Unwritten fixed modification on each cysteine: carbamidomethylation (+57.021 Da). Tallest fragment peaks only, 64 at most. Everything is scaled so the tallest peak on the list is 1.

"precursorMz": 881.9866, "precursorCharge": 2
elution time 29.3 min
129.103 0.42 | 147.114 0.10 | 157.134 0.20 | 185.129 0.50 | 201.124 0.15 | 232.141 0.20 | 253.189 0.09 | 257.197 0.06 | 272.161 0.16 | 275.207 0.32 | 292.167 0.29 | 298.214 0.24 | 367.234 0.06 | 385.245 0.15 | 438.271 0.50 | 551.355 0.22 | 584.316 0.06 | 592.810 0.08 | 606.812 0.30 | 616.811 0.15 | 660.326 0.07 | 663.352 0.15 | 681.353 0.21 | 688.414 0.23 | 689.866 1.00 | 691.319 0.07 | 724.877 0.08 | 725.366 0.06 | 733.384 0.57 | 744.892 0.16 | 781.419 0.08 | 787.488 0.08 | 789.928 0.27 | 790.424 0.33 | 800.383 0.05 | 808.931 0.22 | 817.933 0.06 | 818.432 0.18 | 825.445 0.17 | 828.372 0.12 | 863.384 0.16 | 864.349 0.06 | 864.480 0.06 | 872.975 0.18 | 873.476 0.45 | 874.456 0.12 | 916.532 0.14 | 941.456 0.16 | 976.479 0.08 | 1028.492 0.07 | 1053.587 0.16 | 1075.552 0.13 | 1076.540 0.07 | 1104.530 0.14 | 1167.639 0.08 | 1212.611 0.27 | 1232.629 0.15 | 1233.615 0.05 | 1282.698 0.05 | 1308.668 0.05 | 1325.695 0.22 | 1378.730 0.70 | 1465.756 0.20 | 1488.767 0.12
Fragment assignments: y1 +K 147.114; y2 +K 275.207; y3 +Y 438.271; y4 +I 551.355; y5 +H 688.414; y6 +V 787.488; y7 +E 916.532; y8 +H 1053.587; y9 +N 1167.639; y9^2 584.316; y11 +PN 1378.730; y11^2 689.866; y12 +S 1465.756; y12^2 733.384; y13^2 +L 789.928; y14^2 +A 825.445; b2 +IA 185.129; b3 +L 298.214; b4 +S 385.245; b9 976.479; b10 +V 1075.552; b11 +H 1212.611; b11^2 606.812; b12 +I 1325.695; b12^2 663.352; b13 +Y 1488.767; b13^2 744.892; b14^2 +K 808.931; y1-H2O 129.103; y2-H2O 257.197; y11-NH3^2 681.353; y12-NH3^2 724.877; y13-NH3^2 781.419; b4-H2O 367.234; b12-NH3 1308.668; a2 157.134; prec-H2O^2 872.975; prec-NH3^2 873.476; LS internal 201.124; ALS internal 272.161; YK internal 292.167; PNNHEV internal 691.319; y13^2 13C 790.424
Call: IALSPNNHEVHIYKK
ID confidence: almost certain
Mods: none | Monoisotopic mass: 1761.9526 Da | Mass error: +3.4 ppm | Matched intensity: 83% | Backbone bonds with an ion: 13 of 14 | Organism: Homo sapiens

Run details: Sampled organism(s): Homo sapiens. Note that fragmentation was by HCD.